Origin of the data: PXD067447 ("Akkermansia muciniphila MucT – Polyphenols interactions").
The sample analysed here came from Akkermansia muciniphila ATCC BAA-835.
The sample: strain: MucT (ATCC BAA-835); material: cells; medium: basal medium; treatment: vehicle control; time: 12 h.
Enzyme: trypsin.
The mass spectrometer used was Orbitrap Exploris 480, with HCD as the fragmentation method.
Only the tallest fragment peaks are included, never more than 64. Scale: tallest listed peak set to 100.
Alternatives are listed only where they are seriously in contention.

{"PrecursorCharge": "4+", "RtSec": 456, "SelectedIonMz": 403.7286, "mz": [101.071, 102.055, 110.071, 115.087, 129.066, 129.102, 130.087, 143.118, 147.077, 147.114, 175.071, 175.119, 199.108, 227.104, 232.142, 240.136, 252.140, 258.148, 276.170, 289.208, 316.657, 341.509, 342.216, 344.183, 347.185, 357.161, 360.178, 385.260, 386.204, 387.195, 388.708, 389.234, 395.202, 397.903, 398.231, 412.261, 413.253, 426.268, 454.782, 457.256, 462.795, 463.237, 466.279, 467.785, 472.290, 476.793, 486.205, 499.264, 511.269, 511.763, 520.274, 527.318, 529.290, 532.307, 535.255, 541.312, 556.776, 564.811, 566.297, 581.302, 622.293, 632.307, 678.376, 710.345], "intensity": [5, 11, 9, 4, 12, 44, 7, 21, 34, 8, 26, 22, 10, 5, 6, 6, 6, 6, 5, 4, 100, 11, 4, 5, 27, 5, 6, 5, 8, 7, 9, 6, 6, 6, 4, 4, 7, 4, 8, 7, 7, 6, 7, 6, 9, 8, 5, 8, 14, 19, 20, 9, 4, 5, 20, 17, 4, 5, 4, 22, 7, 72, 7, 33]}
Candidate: KAAAAAAEMEKKPAPK (highly likely, 90%)
Precursor error: +2.4 ppm | Intensity explained: 13% | Bonds covered: 6 of 15 | Measured neutral mass: 1610.885 Da | Residues the ladder does not order: K1-A4, E8-K12, P13-P15
Assignments: 102.06 immonium E; 129.10 y1-H2O; 130.09 y1-NH3; 147.11 y1; 342.22 b4; 385.26 a5; 412.26 y4; 413.25 b5; 466.28 b6-H2O; 529.29 y9^2+; 564.81 y10^2+